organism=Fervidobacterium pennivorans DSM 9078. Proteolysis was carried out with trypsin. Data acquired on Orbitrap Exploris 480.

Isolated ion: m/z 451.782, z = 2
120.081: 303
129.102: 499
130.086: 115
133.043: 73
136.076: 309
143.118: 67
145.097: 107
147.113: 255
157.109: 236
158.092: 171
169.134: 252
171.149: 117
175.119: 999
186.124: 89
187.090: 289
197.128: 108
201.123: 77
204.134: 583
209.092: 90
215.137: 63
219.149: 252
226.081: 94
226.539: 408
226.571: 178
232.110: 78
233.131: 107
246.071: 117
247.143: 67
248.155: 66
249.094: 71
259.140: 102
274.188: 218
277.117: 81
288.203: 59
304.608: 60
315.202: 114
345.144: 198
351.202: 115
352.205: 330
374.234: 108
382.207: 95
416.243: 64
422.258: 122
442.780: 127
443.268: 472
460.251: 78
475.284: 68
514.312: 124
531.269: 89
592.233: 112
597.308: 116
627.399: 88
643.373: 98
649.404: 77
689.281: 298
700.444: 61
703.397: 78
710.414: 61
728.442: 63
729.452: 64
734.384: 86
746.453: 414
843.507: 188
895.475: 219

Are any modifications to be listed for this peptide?
Nope.

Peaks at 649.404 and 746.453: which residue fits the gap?
The gap is 97.049, which matches proline (P), residue mass 97.053.

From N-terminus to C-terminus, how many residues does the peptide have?
Peptide length = 7 residues.

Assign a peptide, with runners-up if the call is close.
RPFLITR
Confidence: firm

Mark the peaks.
  175.12 y1
  649.40 y5
  746.45 y6
  514.31 b4
  627.40 b5
  728.44 b6
  157.11 y1-H2O
  158.09 y1-NH3
  259.14 y2-NH3
  442.78 parent-H2O^2+
  443.27 parent-NH3^2+
  120.08 F immonium

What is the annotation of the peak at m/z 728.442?
For m/z 728.442, the assignment is b6: the first 6 residues (RPFLIT), charge 1+.